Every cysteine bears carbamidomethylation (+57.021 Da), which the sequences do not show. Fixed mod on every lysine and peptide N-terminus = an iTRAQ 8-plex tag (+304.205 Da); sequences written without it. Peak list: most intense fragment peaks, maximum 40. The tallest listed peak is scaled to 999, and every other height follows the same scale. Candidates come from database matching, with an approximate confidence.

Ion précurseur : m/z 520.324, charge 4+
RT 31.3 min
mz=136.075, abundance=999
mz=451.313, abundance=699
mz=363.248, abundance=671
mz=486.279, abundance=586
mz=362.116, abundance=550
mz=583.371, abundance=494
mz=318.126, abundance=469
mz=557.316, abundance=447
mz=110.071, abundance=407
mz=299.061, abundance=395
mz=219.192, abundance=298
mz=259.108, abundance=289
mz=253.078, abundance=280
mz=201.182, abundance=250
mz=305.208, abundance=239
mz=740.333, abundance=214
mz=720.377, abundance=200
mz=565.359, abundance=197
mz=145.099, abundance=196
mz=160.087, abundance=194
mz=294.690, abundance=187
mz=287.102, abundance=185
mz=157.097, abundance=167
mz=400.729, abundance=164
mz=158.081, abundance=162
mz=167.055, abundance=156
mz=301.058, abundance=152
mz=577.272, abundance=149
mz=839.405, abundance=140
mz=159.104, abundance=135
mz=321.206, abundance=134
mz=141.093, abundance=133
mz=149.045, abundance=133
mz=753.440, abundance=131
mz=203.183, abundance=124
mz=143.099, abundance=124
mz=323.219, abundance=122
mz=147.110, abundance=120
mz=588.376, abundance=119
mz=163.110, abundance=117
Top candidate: KTLVDIPDHK, possible, 60%
Peaks accounted for: y1 (451.313); b5^2+ (583.371); Imm-H (110.071); tag ion (305.208); y2^2+ (294.690); y4^2+ (400.729); y2 (588.376)

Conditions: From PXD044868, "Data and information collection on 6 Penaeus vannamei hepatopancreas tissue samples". Taxon: Penaeus vannamei. Experimental condition: material: hepatopancreas; treatment: white spot syndrome virus infection; time: 12 h post infection. Digestion enzyme: trypsin. MS/MS acquired on Q Exactive HF.